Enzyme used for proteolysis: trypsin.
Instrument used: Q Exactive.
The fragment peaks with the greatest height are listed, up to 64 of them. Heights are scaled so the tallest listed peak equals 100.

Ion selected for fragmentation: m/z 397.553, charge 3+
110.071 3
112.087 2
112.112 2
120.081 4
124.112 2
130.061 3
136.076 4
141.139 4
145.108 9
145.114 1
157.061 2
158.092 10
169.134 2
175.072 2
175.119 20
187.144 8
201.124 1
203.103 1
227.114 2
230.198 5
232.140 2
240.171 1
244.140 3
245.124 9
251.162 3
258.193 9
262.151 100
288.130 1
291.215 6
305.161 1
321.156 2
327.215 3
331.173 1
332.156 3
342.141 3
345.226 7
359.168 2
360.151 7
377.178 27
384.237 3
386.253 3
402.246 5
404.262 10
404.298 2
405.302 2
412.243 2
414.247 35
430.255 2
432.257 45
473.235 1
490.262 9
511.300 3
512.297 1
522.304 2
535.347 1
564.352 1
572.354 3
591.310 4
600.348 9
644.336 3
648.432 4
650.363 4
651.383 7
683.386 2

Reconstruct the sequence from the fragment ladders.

With a charge of 3+, the precursor at m/z 397.553 amounts to 1189.637 Da as a neutral molecule.

Starting from water plus a proton (19.018), the y series reads from the C-terminus:
y1 175.119: +156.101 = R
y2 262.151: +87.032 = S
y3 377.178: +115.027 = a gap consistent with D
y4 490.262: +113.084 = L/I
y5 591.310: +101.048 = T
What is left from the last y ion to MH+: 599.33 = an unresolved gap

b ladder as read from the N-terminus, with a proton (1.007) as the base:
b1 258.193: +257.186 = L/I with the terminal +144.10
b2 345.226: +87.033 = S
b3 432.257: +87.031 = S
b5 600.348: +168.091 = possibly A + P (order not shown)

So far the sequence reads [iTRAQ4plex]-LSS(168.091 Da)TL(115.027 Da)SR, with masses in place of the unread parts. L = Leu or Ile.

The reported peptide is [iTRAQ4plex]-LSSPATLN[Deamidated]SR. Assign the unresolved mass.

The gap of 168.091 is PA, calculated 168.090.
The gap of 115.027 is N[Deamidated], calculated 115.027.
The whole peptide comes to 1189.642 Da, against 1189.637 measured.

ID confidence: 0.99
Identified fragments: y1 at 175.119 | y2 at 262.151 | y3 at 377.178 | y4 at 490.262 | y5 at 591.310 | b1 at 258.193 | b2 at 345.226 | b3 at 432.257 | b5 at 600.348 | y1-17 at 158.092 | y2-18 at 244.140 | y2-17 at 245.124 | y3-18 at 359.168 | y3-17 at 360.151 | y4-17 at 473.235 | y6-18 at 644.336 | b2-18 at 327.215 | b3-18 at 414.247 | b4-18 at 511.300 | b6-18 at 683.386 | a1 at 230.198 | a3 at 404.262 | a5 at 572.354 | internal SS-18 at 157.061 | internal SS at 175.072 | imm. R-17 at 112.087 | cleaved tag at 145.108